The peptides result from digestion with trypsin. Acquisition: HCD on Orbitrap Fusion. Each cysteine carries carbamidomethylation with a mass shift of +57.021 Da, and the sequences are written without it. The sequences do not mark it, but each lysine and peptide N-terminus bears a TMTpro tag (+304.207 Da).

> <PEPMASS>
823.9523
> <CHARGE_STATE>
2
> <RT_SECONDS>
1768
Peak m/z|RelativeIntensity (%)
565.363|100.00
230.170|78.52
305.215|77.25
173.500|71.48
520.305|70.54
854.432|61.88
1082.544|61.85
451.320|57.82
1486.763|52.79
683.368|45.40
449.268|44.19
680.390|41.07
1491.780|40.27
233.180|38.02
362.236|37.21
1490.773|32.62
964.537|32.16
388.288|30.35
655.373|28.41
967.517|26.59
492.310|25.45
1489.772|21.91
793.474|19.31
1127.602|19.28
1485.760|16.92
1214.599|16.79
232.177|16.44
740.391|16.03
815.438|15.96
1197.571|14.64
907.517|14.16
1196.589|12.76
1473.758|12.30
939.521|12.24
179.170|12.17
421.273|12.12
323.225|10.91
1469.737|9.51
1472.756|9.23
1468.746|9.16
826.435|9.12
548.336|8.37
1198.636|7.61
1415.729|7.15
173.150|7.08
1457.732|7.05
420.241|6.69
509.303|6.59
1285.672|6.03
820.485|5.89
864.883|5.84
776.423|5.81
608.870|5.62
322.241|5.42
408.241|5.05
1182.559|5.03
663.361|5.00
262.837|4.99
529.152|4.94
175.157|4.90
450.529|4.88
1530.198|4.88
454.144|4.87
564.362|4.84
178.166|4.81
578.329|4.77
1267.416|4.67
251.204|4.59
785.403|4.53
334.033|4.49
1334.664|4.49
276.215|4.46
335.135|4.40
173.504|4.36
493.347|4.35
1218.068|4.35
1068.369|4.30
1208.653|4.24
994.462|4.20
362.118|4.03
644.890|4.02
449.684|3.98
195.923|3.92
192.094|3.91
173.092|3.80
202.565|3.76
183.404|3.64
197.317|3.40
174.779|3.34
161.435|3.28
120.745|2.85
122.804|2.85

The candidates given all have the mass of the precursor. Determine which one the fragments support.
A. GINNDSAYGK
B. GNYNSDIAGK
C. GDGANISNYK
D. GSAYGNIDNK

Final answer: D, GSAYGNIDNK.

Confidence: firm, 99%
Annotation:
ion	m/z
intact tag	305.22
int YGN	335.14
b1	362.24
a2	421.27
b2	449.27
y1	451.32
a3	492.31
b3	520.31
y2-NH3	548.34
y2	565.36
a4	655.37
y3-NH3	663.36
y3	680.39
b4	683.37
b5	740.39
y4	793.47
parent-NH3^2	815.44
a6	826.44
b6	854.43
y5	907.52
a7	939.52
y6	964.54
b7	967.52
b8	1082.54
y7	1127.60
b9	1196.59
y8	1198.64
y9	1285.67